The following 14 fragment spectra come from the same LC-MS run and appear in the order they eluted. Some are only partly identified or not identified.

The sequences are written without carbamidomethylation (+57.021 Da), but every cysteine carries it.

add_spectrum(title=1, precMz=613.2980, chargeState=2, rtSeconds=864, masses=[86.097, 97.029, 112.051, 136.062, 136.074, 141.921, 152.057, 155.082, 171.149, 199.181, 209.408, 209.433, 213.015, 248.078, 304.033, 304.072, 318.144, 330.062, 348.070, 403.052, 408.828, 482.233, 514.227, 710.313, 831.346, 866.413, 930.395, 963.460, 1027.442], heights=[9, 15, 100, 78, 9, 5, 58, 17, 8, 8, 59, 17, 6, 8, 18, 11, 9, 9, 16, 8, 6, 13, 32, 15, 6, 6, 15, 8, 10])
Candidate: VVPGYGGGM[Oxidation]SSAK (90%)
Monoisotopic mass: 1224.5809 Da
From protein: Enoyl-acyl carrier reductase ENR (ENR, A0A125YZR0)
Order taken from the database: G4-Y5, G6-K13
Identified fragments:
136.074	imm Y
171.149	a2
318.144	y7-H2O++
482.233	y11-CH4SO++
514.227	y11++
710.313	y8
930.395	y10
1027.442	y11

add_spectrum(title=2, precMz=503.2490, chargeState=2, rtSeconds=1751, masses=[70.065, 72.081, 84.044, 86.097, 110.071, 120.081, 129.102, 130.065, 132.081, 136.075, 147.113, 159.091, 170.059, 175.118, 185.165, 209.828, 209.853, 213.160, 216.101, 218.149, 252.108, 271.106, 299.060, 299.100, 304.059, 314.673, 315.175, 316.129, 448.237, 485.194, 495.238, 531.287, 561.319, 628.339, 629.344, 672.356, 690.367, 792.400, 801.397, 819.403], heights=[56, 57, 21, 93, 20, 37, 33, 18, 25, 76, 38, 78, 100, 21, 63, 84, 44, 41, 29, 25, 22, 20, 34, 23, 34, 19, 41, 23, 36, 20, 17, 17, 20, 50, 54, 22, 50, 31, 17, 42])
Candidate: WEELTEAK (99%)
Monoisotopic mass: 1004.4815 Da
From protein: T-complex protein 1 subunit epsilon (TGME49_202370, S8F368)
Order taken from the database: T5-E6
Identified fragments:
84.044	imm E-H2O
86.097	imm L/I
129.102	y1-H2O
147.113	y1
159.091	imm W
218.149	y2
316.129	b2
448.237	y4
561.319	y5
672.356	y6-H2O
690.367	y6
801.397	y7-H2O
819.403	y7

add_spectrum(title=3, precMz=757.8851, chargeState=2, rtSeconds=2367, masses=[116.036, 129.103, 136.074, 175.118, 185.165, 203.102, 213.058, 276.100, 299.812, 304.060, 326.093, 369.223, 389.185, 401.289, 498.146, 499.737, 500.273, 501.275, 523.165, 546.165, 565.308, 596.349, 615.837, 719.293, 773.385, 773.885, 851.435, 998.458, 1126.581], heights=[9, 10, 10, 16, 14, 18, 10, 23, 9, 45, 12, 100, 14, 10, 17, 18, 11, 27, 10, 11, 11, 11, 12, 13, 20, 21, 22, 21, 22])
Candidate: M[Oxidation]QLSTNVQLDPPR (90%)
Monoisotopic mass: 1513.7559 Da
From protein: Immune mapped protein 2 N-terminal domain-containing protein (TGME49_227030, A0A125YJ56)
Order taken from the database: M1-Q2, S4-D10
Identified fragments:
175.118	y1
276.100	b2
369.223	y3
389.185	b3
1126.581	y10

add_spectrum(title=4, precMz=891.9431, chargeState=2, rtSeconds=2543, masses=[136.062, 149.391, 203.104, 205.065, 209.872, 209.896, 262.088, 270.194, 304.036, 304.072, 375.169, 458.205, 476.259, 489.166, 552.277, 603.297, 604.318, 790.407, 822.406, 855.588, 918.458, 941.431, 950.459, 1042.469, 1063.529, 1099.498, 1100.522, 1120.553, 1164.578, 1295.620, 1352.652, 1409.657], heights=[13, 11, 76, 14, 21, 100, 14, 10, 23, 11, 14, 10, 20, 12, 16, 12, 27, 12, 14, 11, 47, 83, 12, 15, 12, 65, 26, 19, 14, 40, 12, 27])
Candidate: ILM[Oxidation]GGPVGTPYEGGQYK (90%)
Monoisotopic mass: 1781.8658 Da
From protein: Ubiquitin-conjugating enzyme subfamily protein (TGME49_304770, A0A125YYP2)
Order taken from the database: I1-M3, P6-V7, P10-E12, G13-K17
Identified fragments:
375.169	int. LM[Oxidation]GG
552.277	y5
941.431	y8
1042.469	y9
1099.498	y10
1295.620	y12
1352.652	y13
1409.657	y14

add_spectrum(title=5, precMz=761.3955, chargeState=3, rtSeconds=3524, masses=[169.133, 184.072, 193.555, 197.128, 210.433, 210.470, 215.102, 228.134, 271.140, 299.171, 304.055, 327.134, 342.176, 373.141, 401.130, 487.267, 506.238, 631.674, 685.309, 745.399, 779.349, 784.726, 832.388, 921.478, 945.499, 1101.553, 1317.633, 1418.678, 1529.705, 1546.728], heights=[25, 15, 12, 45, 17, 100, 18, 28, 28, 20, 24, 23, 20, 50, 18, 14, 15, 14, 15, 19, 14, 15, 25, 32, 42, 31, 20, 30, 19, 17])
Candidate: AAVGAAPVVQTTDGVLFHSGDAAK (90%)
Monoisotopic mass: 2281.1703 Da
From protein: DNA-directed RNA polymerase II RPB11A (POLR2J, A0A125YW99)
Order taken from the database: A1-G4, P7-V9, T12-D13, G14-L16, H18-K24
Identified fragments:
228.134	int. AVG
299.171	b4
685.309	y7
832.388	y8
921.478	y18++
1101.553	y11
1317.633	y13
1418.678	y14
1529.705	y15-NH3
1546.728	y15

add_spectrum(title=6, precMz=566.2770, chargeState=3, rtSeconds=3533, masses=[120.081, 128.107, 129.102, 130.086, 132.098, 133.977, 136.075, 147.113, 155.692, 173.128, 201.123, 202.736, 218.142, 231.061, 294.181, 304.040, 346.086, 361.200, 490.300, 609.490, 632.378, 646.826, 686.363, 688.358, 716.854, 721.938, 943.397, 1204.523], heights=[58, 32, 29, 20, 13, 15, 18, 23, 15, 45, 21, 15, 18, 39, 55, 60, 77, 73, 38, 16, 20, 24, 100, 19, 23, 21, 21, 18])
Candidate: VTGM[Oxidation]DFFNHAAPVFK (90%)
Monoisotopic mass: 1695.8079 Da
From protein: Dense granule protein GRA12 (GRA12, S8GHD8)
Order taken from the database: V1-T2, G3-M4, D5-H9, P12-V13
Identified fragments:
120.081	imm F
129.102	y1-H2O
130.086	y1-NH3
147.113	y1
173.128	a2
201.123	b2
294.181	y2
490.300	y4
632.378	y6
646.826	y11++

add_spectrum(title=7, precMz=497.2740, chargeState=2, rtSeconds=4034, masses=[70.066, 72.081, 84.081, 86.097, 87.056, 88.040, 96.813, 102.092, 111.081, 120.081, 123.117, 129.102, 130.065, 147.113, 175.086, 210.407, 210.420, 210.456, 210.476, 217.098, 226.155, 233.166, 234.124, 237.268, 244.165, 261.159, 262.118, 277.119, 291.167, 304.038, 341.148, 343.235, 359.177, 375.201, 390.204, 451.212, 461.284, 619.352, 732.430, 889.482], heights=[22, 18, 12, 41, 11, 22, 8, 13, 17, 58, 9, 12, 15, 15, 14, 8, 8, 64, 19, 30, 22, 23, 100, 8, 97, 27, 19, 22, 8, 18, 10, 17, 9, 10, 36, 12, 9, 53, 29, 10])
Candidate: NFLFEVPK (99%)
Monoisotopic mass: 992.5331 Da
From protein: FAD Malate-dehydrogenase (MDH-FAD) (TGME49_288500, S8GHC9)
Order taken from the database: N1-F2, F4-E5
Identified fragments:
70.066	imm P
72.081	imm V
84.081	imm K-NH3
86.097	imm L/I
87.056	a1
120.081	imm F
129.102	y1-H2O
147.113	y1
226.155	y2-H2O
233.166	int. FL-CO
234.124	a2
244.165	y2
261.159	int. FL
262.118	b2
277.119	int. FE
343.235	y3
375.201	b3
390.204	int. LFE
619.352	y5
732.430	y6

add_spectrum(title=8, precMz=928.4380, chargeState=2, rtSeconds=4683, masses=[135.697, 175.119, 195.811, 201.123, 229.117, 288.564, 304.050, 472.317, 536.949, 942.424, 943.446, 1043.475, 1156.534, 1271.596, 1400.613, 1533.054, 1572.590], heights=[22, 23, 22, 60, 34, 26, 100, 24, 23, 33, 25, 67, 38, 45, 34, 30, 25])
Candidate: DILNEDLTFEQAYER (90%)
Monoisotopic mass: 1854.8636 Da
From protein: Uncharacterized protein (TGME49_215430, A0A125YME7)
Order taken from the database: D1-I2, L3-N4, D6-L7, F9-E14
Identified fragments:
175.119	y1
201.123	a2
229.117	b2
942.424	y7
1043.475	y8
1271.596	y10
1400.613	y11

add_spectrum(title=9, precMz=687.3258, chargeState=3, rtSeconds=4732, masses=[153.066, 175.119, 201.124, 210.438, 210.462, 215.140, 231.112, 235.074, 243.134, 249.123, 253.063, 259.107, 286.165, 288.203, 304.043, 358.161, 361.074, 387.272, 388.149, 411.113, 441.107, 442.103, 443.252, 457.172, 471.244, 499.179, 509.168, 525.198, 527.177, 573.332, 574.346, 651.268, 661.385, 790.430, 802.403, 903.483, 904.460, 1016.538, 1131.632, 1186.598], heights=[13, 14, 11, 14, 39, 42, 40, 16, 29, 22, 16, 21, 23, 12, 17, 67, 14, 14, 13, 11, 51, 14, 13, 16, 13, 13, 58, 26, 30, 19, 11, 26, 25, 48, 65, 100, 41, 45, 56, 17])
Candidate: EFESFAVSM[Oxidation]LTDNGEVLR (90%)
Monoisotopic mass: 2058.9568 Da
From protein: Calcium-binding protein TgpCaBP (TGRH88_074190, A0A7J6K452)
Order taken from the database: E1-M9, L10-T11, D12-N13, G14-E15
Identified fragments:
175.119	y1
249.123	a2
259.107	b2-H2O
288.203	y2
387.272	y3
388.149	b3-H2O
573.332	y5
802.403	y7
1016.538	y9
1186.598	y11-CH4SO
Probable second peptide in the scan: LEDILESINSIK, charge 2, m/z 687.38; its peaks: b2 243.134, b3 358.161, b4 471.244, y6 661.385, y7 790.430, y10 1131.632

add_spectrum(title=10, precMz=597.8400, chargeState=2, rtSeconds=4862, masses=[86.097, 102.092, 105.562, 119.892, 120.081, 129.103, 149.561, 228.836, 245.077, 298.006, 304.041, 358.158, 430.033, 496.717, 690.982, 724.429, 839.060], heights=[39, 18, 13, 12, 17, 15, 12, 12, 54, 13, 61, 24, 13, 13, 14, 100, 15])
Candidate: DELIPLPELR (90%)
Monoisotopic mass: 1193.6656 Da
From protein: RING-type E3 ubiquitin transferase (TGME49_280490, A0A125YQ09)
Order taken from the database: D1-E2, P5-R10
Identified fragments:
86.097	imm L/I
245.077	b2
358.158	b3
724.429	y6

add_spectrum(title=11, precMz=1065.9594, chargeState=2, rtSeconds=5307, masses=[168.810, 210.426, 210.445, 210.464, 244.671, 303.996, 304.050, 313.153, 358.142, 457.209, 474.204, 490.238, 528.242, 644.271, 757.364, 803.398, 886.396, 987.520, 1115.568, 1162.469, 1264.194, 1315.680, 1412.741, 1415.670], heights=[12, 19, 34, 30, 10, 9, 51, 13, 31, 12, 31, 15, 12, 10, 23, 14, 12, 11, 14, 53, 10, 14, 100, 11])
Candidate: HYNTQIEEM[Oxidation]PMEVAEFF (90%)
Monoisotopic mass: 2129.9074 Da
From protein: RNA helicase (TGME49_250770, A0A125YLG2)
Order taken from the database: H1-Q5, E8-M9, P10-E15
Identified fragments:
313.153	y2
358.142	int. PME
457.209	int. PMEV
528.242	int. PMEVA
644.271	b5
757.364	b6
886.396	b7
1162.469	b9

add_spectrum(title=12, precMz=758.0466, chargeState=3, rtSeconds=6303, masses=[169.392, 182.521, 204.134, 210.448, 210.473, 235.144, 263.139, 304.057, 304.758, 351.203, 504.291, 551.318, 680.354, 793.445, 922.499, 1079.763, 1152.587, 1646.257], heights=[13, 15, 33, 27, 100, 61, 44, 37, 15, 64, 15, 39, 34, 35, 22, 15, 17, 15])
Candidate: VYIGGIEADTTTEELESIFGK (90%)
Monoisotopic mass: 2271.1158 Da
From protein: RNA recognition motif-containing protein (TGME49_211420, S8GS44)
Order taken from the database: V1-Y2, I3-T11, T12-E13, S17-I18, G20-K21
Identified fragments:
204.134	y2
235.144	a2
263.139	b2
351.203	y3
551.318	y5
680.354	y6
793.445	y7
922.499	y8
1152.587	y10

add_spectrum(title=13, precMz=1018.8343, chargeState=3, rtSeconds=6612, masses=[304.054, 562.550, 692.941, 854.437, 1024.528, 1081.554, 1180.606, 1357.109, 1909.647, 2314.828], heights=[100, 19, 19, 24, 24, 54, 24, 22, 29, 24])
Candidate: LQEPM[Oxidation]FLVDITCPQDAVGGIYSTLNTR (60%)
Identified fragments:
854.437	y7
1024.528	y9
1081.554	y10

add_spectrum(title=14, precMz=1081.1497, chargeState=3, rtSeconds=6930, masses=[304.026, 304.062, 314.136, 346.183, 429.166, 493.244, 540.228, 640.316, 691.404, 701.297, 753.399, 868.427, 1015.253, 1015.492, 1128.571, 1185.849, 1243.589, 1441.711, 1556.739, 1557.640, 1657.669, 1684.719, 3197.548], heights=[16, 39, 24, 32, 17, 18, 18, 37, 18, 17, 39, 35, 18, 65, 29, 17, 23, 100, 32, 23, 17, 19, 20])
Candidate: IYDDHGEEGLENGGAGADPTDIFDLFFGGGR (90%)
Monoisotopic mass: 3240.4272 Da
From protein: DnaJ family chaperone, putative (TGME49_311240, A0A125YKU4)
Order taken from the database: I1-G6, E7-A15, G16-A17, P19-T20, G28-R31
Identified fragments:
314.136	int. DPT
346.183	y4
493.244	y5
640.316	y6
701.297	b6
753.399	y7
868.427	y8
1015.492	y9
1128.571	y10
1243.589	y11
1441.711	y13
1556.739	y14
1557.640	b15

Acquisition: The analysed material came from Toxoplasma gondii. Cleaved with trypsin. Data acquired on Q Exactive HF.